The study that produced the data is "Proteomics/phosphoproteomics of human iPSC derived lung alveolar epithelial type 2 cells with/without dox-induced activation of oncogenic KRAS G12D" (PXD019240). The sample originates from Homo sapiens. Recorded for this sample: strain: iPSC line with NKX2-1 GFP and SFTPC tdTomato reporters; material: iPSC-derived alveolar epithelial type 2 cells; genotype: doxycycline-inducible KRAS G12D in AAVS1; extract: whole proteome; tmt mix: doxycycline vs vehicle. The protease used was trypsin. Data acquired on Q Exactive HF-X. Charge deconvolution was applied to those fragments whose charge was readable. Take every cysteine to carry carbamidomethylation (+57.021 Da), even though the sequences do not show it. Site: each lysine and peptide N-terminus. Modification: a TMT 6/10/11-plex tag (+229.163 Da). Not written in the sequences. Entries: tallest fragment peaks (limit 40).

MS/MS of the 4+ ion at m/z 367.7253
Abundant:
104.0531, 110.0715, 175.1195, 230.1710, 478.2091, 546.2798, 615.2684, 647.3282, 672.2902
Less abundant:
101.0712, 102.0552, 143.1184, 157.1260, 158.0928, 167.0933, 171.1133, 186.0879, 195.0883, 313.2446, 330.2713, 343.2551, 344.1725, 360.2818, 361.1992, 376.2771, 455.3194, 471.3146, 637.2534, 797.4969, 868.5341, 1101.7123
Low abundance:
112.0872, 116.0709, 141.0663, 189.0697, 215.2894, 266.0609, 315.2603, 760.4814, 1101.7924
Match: LQEAQKHR
Estimated confidence: firm
Alternative assignments: none
Modified residues: only the fixed ones
Matched intensity: 43%
Backbone bonds with an ion: 5 of 7
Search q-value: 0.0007
Protein: 2-amino-3-ketobutyrate coenzyme A ligase, mitochondrial (GCAT, O75600)
Protein's organism: Homo sapiens
Stretches of unproven order: Q5-H7
Matched peaks:
Q immonium 101.0712
E immonium 102.0552
H immonium 110.0715
R-NH3 immonium 112.0872
y1-NH3+ 158.0928
y1+ 175.1195
tag ion 230.1710
a1+ 315.2603
b1+ 343.2551
b2+ 471.3146
y4+ 797.4969
y5+ 868.5341